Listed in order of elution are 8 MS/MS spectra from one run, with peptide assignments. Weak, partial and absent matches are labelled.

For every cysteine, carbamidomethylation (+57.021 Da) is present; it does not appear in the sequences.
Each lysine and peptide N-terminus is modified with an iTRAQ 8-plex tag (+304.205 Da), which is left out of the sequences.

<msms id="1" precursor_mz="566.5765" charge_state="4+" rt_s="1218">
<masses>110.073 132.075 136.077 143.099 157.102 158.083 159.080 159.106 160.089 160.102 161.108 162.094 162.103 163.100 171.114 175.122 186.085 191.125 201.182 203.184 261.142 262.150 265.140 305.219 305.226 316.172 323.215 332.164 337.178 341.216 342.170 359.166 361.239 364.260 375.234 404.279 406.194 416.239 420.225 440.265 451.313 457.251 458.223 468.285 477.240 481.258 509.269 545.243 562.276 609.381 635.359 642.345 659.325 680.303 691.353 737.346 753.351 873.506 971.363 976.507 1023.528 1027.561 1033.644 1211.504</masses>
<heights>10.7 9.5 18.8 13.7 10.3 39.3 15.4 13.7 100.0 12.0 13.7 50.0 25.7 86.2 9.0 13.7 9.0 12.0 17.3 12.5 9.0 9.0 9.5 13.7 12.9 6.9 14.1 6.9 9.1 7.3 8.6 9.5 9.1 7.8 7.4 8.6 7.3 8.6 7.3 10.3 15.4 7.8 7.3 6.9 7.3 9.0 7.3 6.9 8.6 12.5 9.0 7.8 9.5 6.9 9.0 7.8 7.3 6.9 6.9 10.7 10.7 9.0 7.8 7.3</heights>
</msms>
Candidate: unidentified

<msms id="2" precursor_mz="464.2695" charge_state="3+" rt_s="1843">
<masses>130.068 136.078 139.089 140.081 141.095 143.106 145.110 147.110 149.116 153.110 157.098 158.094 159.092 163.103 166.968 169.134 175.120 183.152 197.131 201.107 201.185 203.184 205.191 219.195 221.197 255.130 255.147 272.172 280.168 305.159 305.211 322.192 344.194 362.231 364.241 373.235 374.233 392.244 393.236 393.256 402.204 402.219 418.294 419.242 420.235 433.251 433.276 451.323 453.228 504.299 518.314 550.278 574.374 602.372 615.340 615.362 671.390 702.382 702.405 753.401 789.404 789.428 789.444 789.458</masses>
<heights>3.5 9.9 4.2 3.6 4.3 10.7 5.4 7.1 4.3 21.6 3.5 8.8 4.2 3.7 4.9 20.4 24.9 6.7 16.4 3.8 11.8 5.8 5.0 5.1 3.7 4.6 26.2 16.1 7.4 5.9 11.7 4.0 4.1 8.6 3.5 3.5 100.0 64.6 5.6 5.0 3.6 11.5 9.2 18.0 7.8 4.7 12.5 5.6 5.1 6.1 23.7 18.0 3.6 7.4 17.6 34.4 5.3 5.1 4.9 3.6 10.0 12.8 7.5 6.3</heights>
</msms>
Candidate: no confident match

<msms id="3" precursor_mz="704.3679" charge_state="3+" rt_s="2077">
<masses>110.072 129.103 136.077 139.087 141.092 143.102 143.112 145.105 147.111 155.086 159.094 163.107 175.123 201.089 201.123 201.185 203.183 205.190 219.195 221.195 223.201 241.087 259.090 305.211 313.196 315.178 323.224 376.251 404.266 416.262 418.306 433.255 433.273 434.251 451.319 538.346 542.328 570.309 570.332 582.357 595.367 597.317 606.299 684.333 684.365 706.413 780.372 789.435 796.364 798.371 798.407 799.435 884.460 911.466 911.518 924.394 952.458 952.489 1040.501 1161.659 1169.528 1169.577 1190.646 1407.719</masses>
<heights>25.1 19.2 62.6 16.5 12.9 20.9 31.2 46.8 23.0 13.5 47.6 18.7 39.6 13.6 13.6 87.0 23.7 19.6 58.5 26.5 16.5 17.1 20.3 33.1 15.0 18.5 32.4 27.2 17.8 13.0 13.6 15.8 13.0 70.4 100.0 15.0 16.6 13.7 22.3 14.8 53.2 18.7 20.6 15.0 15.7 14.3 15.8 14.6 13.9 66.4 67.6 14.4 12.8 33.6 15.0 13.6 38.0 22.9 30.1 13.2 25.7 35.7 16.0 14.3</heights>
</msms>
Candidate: unassigned

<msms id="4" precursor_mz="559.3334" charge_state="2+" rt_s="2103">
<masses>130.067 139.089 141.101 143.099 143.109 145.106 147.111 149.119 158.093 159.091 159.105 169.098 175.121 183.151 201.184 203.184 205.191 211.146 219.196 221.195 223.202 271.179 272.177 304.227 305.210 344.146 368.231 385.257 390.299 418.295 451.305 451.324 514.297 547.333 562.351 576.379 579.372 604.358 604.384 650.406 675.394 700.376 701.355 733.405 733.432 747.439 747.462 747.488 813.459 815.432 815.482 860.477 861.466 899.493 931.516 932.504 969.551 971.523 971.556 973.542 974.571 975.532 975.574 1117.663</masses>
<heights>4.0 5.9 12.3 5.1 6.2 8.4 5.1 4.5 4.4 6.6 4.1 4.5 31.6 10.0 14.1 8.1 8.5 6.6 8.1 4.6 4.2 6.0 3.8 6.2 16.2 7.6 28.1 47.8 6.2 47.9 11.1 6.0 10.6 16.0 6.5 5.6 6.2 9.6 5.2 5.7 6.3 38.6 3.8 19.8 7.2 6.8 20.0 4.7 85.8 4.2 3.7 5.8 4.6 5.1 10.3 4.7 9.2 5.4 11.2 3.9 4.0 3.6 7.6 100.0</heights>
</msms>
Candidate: no confident match

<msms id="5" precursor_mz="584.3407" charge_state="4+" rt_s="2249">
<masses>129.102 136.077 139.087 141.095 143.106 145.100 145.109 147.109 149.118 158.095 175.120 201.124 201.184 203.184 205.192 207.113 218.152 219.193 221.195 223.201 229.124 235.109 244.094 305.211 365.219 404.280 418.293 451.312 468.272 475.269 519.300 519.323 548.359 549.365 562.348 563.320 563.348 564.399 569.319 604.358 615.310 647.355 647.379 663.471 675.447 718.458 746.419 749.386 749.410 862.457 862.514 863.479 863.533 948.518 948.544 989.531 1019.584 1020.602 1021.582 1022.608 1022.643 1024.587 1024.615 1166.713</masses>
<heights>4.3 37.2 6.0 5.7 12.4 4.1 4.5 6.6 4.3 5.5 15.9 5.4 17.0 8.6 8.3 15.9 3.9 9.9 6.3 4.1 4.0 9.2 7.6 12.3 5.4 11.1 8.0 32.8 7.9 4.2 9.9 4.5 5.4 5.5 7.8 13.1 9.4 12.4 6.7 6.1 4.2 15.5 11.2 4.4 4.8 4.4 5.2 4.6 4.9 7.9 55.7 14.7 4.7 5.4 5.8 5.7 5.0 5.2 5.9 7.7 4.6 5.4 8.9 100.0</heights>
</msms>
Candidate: VDQVQDIVTGNPTVIK
Conf.: 85%
Explained peaks: 451.31 y1 +K | 564.40 y2 +I | 663.47 y3 +V | 404.28 b1 +V | 519.30 b2 +D | 647.36 b3 +Q | 746.42 b4 +V | 989.53 b6 +QD | 305.21 cleaved tag

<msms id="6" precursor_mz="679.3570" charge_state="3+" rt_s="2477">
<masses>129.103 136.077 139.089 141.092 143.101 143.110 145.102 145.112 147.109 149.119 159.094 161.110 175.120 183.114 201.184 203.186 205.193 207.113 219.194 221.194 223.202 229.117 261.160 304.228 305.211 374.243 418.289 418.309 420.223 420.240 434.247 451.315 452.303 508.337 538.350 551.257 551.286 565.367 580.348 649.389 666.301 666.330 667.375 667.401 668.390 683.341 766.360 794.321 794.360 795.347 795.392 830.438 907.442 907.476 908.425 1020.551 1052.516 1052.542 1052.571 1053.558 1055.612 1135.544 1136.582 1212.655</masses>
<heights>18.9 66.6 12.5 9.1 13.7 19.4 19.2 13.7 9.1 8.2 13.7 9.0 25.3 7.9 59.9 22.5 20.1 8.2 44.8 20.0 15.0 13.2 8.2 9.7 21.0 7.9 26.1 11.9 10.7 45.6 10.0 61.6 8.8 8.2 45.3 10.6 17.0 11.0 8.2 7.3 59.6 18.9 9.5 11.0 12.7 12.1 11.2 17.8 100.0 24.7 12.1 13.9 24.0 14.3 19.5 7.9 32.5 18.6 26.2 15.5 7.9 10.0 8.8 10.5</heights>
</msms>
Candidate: unassigned

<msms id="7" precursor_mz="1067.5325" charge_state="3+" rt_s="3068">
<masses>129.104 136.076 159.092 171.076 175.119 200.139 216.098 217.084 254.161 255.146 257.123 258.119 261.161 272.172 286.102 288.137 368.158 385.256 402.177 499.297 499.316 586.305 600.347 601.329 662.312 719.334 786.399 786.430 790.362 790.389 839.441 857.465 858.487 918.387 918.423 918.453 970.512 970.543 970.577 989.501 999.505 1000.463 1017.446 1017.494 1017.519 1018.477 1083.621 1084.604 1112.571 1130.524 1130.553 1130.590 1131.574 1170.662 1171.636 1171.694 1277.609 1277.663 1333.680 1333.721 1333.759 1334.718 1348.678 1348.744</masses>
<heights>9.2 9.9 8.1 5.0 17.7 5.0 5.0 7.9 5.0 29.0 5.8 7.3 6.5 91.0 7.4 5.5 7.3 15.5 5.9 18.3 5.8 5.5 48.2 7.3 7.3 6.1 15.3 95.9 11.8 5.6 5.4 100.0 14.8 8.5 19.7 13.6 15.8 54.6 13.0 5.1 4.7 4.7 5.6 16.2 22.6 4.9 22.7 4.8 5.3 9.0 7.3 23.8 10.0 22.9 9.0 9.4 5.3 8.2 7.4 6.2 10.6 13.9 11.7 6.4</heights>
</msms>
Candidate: unknown

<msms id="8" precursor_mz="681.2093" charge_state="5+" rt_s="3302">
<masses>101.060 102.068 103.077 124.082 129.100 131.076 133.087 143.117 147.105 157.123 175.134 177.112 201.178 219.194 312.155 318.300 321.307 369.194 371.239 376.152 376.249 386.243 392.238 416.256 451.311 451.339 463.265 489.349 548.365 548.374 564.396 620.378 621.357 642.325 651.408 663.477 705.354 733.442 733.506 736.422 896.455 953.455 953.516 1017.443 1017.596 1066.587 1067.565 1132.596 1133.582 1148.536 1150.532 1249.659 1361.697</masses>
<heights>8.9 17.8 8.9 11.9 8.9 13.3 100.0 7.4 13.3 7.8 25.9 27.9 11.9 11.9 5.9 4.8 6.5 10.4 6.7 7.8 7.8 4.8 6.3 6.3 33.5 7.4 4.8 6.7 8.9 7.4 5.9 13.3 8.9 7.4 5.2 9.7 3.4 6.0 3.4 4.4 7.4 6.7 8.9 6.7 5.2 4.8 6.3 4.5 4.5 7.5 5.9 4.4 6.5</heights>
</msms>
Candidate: unassigned

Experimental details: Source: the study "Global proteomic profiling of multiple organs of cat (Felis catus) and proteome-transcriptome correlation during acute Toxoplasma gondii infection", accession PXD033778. The sample was prepared from Felis catus. Proteins were digested with trypsin. The mass spectrometer used for acquisition was TripleTOF 5600.